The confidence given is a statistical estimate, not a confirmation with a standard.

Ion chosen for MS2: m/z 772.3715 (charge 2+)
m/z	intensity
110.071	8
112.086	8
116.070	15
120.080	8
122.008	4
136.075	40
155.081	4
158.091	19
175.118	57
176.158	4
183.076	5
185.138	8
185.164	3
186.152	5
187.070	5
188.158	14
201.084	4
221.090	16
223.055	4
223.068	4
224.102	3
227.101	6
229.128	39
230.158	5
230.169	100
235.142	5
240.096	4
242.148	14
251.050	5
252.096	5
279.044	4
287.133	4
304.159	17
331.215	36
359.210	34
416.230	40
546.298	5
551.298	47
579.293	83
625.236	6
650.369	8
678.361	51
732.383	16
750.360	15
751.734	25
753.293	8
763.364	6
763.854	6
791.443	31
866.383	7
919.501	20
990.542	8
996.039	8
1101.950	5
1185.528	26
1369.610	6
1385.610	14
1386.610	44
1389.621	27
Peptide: [+229.1629]-EGYVLQATC[+45.9877]ER 99%
Chemical formula: C62[13C]4H107N16[15N]O21S2 | Mass error: -5.8 ppm | Explained intensity: 69% | Order not fixed by the main ion series: T8-C9
Peak assignments: 112.086 = R-NH3 immonium | 136.075 = Y immonium | 158.091 = y(1)-NH3 | 175.118 = y(1) | 221.090 = internal GY | 223.055 = internal TC[+45.9877]-CO | 230.169 = whole tag | 242.148 = internal LQ | 251.050 = internal TC[+45.9877] | 279.044 = internal C[+45.9877]E | 287.133 = y(2)-NH3 | 304.159 = y(2) | 331.215 = a(1) | 359.210 = b(1) | 416.230 = b(2) | 551.298 = a(3) | 579.293 = b(3) | 625.236 = y(5) | 650.369 = a(4) | 678.361 = b(4) | 753.293 = y(6) | 763.364 = parent-H2O++ | 763.854 = parent-NH3++ | 791.443 = b(5) | 866.383 = y(7) | 919.501 = b(6) | 990.542 = b(7) | 1185.528 = y(10) | 1369.610 = b(10)

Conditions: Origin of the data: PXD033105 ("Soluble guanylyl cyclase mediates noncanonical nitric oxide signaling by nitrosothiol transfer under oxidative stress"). The study's record names Mus musculus and Rattus norvegicus. The peptides come from proteins digested with trypsin. MS used: Q Exactive HF.